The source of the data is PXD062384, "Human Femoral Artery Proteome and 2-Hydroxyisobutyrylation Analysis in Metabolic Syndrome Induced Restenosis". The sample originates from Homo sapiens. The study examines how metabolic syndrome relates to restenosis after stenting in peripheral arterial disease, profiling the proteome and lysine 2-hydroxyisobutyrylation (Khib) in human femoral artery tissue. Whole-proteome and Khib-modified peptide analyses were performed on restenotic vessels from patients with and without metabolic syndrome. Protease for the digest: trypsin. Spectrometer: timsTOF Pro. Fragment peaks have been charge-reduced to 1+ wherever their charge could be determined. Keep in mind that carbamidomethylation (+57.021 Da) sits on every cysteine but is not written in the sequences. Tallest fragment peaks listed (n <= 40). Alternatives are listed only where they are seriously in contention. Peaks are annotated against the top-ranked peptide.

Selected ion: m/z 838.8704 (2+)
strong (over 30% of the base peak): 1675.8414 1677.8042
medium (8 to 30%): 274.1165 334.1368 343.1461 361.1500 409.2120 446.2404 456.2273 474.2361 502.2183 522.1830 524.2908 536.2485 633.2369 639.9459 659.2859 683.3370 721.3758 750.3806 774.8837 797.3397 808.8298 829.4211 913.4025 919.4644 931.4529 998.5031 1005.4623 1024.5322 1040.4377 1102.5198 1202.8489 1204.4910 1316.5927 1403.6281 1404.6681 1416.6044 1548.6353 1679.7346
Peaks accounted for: b(4) 474.2361, y(8) 1040.4377, b(3) 361.1500, y(3) 409.2120, b(4)-H2O 456.2273, y(11) 1403.6281, internal YEND 522.1830, y(10) 1316.5927, y(6) 797.3397, b(3)-H2O 343.1461
Potential peptides:
1) LCSLYENDCIFDK (99%)
Formula: C72H109N17O25S2 | Theoretical neutral mass: 1675.7222 Da | Intensity explained: 24% | Bonds covered: 6 of 12 | Neutral mass: 1675.726 Da | Order taken from the database: L1-C2, E6-N7, D8-I10, F11-K13